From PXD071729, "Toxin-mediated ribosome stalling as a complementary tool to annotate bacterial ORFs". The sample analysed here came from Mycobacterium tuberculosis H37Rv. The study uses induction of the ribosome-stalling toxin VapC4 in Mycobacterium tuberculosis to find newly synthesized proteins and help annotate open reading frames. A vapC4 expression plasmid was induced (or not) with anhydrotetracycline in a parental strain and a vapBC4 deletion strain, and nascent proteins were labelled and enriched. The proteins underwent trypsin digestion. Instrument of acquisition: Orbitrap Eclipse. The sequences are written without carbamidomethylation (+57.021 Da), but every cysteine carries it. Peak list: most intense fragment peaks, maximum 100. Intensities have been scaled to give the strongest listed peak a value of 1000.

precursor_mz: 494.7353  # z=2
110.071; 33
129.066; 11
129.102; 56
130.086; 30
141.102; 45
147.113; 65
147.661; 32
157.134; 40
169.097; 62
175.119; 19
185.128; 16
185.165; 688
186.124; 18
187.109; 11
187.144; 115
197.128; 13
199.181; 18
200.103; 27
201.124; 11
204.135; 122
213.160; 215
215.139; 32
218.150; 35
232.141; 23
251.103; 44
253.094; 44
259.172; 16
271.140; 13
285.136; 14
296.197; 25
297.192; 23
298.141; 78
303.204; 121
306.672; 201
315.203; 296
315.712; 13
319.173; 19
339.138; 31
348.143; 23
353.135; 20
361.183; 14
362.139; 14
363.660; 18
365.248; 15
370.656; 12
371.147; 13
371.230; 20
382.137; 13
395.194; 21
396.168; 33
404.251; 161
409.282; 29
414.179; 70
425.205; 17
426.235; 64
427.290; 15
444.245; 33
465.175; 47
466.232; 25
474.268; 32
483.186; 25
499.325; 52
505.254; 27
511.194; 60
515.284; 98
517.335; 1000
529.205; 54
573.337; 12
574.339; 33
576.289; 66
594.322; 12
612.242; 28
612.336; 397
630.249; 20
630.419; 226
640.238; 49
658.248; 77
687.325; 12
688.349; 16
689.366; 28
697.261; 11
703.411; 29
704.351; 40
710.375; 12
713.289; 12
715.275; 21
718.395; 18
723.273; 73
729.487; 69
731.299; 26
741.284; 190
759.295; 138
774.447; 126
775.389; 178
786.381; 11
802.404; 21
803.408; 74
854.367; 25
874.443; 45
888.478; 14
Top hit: DYTAIYDK (0.90)
Elemental formula: C45H65N9O16 | Monoisotopic mass: 987.4549 Da | Error: +1.1 ppm | Intensity explained: 4% | Cleavages seen: 3 of 7 | From protein: Nitrate reductase alpha subunit (narG, P9WJQ3) | Observed mass: 987.456 Da
Explained peaks: 147.113 y_1, 425.205 y_3, 710.375 y_6, 129.102 y_1-18, 130.086 y_1-17, 362.139 b_3-18, 251.103 a_2
Probable co-eluting peptide: EFHDETLPAEPAK, 3+, precursor 495.24. Ions: 218.150 y_2, 315.203 y_3, 414.179 b_3, 444.245 y_4, 515.284 y_5, 529.205 b_4, 612.336 y_6, 658.248 b_5, 759.295 b_6